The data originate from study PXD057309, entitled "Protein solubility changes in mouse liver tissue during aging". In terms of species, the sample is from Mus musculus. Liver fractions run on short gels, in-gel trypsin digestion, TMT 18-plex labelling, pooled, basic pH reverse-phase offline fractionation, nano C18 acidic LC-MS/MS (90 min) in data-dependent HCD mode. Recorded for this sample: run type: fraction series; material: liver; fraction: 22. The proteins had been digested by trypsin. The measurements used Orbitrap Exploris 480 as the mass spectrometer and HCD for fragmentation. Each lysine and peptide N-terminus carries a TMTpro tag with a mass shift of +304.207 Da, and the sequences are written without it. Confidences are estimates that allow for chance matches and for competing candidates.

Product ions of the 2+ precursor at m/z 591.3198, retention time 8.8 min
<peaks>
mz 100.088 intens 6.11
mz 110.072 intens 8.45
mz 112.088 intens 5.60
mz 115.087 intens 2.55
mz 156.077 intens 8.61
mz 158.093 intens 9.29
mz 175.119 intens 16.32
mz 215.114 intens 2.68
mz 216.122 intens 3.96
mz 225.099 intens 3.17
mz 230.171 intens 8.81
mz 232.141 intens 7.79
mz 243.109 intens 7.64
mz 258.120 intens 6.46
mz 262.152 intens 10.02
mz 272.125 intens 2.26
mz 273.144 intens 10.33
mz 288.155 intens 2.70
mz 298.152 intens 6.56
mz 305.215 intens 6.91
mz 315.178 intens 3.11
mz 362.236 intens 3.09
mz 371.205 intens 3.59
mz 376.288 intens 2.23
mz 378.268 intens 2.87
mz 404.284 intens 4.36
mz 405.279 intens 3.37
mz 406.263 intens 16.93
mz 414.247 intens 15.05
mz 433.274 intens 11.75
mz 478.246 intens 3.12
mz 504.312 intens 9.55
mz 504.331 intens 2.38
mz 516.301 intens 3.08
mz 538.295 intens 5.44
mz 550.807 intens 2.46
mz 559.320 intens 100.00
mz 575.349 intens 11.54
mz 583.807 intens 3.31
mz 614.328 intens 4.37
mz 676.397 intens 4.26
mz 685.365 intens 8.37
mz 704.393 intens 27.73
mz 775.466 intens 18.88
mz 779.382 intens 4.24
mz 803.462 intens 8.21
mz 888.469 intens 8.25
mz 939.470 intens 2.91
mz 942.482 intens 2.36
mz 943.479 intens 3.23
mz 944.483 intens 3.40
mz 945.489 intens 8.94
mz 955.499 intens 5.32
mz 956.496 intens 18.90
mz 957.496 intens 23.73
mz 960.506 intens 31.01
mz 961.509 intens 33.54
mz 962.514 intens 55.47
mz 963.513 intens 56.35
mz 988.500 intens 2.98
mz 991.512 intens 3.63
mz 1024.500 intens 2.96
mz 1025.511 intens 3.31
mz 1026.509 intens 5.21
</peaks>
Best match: QAAEVM[Oxidation]GR, probability 99%
PTMs: oxidation on M6
Theoretical neutral mass: 1180.6195 Da
Precursor mass error: +4.7 ppm
Bonds covered: 7 of 7
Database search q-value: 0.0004
Measured neutral mass: 1180.625 Da
Interpreted peaks:
mz,ion
112.088,immonium R-NH3
158.093,y1-NH3
175.119,y1
215.114,y2-NH3
232.141,y2
305.215,whole tag
315.178,y3-CH4SO
405.279,a1
414.247,y4-CH4SO
433.274,b1
478.246,y4
504.312,b2
559.320,prec-CH4SO++
575.349,b3
614.328,y6-CH4SO
676.397,a4
685.365,y7-CH4SO
704.393,b4
775.466,a5
803.462,b5